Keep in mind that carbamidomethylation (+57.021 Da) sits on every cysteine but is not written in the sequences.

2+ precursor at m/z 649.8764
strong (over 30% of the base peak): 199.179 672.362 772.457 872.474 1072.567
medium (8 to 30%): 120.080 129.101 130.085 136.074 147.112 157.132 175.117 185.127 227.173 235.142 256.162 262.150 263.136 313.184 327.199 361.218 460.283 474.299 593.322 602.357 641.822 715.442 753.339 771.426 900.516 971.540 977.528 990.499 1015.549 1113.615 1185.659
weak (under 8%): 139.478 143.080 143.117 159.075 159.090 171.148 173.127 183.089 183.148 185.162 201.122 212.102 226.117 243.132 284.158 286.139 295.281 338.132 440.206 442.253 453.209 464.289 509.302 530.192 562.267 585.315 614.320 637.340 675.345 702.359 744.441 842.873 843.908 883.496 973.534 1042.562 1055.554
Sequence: ILGDQGLQIVSR (confidence 0.99)
Modifications: none
Molecular formula: C56H99N17O18
Share of listed intensity explained: 41%
Bond coverage: 11 of 11
Interpreted peaks:
ion	m/z
y1	175.12
a2	199.18
b2	227.17
y2	262.15
internal-LGD	286.14
y3	361.22
y8-NH3++	442.25
y4	474.30
y11++	593.32
y5	602.36
y6	715.44
y7	772.46
y8-NH3	883.50
y8	900.52
y9	1015.55
y10-NH3	1055.55
y10	1072.57
y11	1185.66

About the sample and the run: Proteins were digested with trypsin. The fragmentation method was HCD, and the measurements were made on Orbitrap Exploris 480.